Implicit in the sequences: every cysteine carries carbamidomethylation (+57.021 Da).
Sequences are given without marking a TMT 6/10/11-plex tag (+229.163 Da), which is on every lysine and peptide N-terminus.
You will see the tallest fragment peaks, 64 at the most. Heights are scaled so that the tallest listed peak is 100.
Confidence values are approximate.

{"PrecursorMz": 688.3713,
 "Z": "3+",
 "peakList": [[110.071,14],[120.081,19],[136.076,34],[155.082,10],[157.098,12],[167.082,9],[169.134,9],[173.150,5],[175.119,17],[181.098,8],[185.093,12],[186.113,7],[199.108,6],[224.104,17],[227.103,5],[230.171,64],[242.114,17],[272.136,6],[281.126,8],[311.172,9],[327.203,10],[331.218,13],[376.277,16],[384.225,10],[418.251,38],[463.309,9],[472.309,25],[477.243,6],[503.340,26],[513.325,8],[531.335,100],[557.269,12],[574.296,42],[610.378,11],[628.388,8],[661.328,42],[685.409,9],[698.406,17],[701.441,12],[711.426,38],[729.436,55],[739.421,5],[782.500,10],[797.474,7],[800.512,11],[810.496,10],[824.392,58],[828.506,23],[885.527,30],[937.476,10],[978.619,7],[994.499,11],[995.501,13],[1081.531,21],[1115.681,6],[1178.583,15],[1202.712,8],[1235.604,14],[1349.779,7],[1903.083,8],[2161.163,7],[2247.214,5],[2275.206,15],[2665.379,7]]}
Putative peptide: TSLPTVGPSGLYSPSTNR
Reliability: 99%
Calculated mass: 2062.0898 Da
Intensity explained: 76%
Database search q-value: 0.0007
From protein: Activating transcription factor 7-interacting protein 1 (ATF7IP, Q6VMQ6)
Species: Homo sapiens
Precursor neutral mass: 2062.092 Da
Fragment annotation:
136.076 imm Y
155.082 int. GP
157.098 int. VG
167.082 int. PS-H2O
175.119 y1
181.098 int. PT-H2O
185.093 int. PS
199.108 int. PT
224.104 int. GPS-H2O
230.171 cleaved tag
242.114 int. GPS
272.136 y2-NH3
331.218 b1
418.251 b2
477.243 y4
503.340 a3
513.325 b3-H2O
531.335 b3
557.269 y5-NH3
574.296 y5
610.378 b4-H2O
628.388 b4
661.328 y6
701.441 a5
711.426 b5-H2O
729.436 b5
800.512 a6
810.496 b6-H2O
824.392 y7
828.506 b6
885.527 b7
937.476 y8
994.499 y9
995.501 y9 isotope
1081.531 y10
1178.583 y11
1235.604 y12

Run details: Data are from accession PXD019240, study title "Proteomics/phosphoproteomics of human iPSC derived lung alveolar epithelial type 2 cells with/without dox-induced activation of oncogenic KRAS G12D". Sample species: Homo sapiens. Sample details: strain: iPSC line with NKX2-1 GFP and SFTPC tdTomato reporters; material: iPSC-derived alveolar epithelial type 2 cells; genotype: doxycycline-inducible KRAS G12D in AAVS1; extract: whole proteome; tmt mix: doxycycline vs vehicle. Digest: trypsin. Measured on Q Exactive HF-X. The peak lists were processed by MaxQuant, which moves fragments of known charge to their 1+ m/z.